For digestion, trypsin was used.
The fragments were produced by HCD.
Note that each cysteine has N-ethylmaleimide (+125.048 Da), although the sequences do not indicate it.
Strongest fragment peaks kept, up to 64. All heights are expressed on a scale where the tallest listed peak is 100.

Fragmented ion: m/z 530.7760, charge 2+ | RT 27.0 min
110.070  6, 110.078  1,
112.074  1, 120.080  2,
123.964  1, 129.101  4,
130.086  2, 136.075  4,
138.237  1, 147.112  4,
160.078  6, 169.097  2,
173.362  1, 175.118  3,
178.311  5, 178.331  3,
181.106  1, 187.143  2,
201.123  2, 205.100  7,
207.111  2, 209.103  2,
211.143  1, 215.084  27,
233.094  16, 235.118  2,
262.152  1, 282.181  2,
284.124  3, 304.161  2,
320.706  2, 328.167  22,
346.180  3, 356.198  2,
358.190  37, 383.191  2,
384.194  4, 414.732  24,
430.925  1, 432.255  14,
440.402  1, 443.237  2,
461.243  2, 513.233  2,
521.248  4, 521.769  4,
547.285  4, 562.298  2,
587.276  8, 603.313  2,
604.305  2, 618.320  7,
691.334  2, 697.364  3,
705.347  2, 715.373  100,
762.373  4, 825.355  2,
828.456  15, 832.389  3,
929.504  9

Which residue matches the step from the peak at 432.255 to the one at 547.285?
A difference of 115.030 is observed; it matches aspartate (D), residue mass 115.027.

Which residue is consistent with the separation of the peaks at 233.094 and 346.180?
The residue matching the gap of 113.086 is leucine or isoleucine (L/I), residue mass 113.084.

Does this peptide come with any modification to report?
No, none to report.

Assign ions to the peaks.
y6 = 715.373 | y6(2+) = 358.190 | b2-H2O = 215.084 | y7(2+) = 414.732 | b3-H2O = 328.167 | b2 = 233.094 | y7 = 828.456 | y3 = 432.255 | y8 = 929.504 | y5 = 618.320 | a2 = 205.100 | prec-H2O(2+) = 521.769 | y1-H2O = 129.101 | y4 = 547.285 | y1 = 147.112 | internal PAD = 284.124 | y6-H2O = 697.364 | b3 = 346.180 | internal PA = 169.097 | internal LPA = 282.181 | y1-NH3 = 130.086 | internal LP = 211.143

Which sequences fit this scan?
{"MTLPADERK": "99%"}